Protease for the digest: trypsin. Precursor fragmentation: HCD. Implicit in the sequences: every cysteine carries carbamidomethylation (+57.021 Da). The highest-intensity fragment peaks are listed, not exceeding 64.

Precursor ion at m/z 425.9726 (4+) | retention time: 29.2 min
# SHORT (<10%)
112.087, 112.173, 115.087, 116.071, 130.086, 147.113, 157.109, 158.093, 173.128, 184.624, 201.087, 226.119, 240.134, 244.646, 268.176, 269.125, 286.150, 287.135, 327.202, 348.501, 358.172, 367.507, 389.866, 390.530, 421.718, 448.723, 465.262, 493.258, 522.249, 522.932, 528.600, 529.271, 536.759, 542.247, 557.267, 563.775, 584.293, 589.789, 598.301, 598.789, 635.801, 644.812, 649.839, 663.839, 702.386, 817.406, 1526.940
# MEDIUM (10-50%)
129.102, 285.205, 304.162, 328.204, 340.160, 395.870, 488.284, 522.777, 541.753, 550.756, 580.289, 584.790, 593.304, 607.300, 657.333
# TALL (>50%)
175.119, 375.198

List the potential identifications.
RKQEDDRDGLLAER
Conf.: confident, 99%

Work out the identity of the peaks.
Imm-R-NH3 (112.087), y(1)-H2O (157.109), y(1)-NH3 (158.093), y(1) (175.119), int(AE) (201.087), y(4)(2+) (244.646), b(2)-NH3 (268.176), b(2) (285.205), y(2)-H2O (286.150), y(2)-NH3 (287.135), y(2) (304.162), b(8)(3+) (348.501), y(3)-NH3 (358.172), b(9)(3+) (367.507), y(3) (375.198), precursor-NH3(4+) (421.718), y(8)(2+) (465.262), y(4) (488.284), b(8)(2+) (522.249), y(9)(2+) (522.777), b(9)-H2O(2+) (541.753), b(9)-NH3(2+) (542.247), b(9)(2+) (550.756), y(10)(2+) (580.289), b(10)-H2O(2+) (598.301), b(10)-NH3(2+) (598.789), b(10)(2+) (607.300), y(11)-H2O(2+) (635.801), y(11)(2+) (644.812), b(5) (657.333), b(11)(2+) (663.839)

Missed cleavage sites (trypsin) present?
Yes: after R1, K2 and R7 (3 in all).

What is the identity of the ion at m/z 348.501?
m/z 348.501: b(8)(3+), the first 8 residues (RKQEDDRD), charge 3+.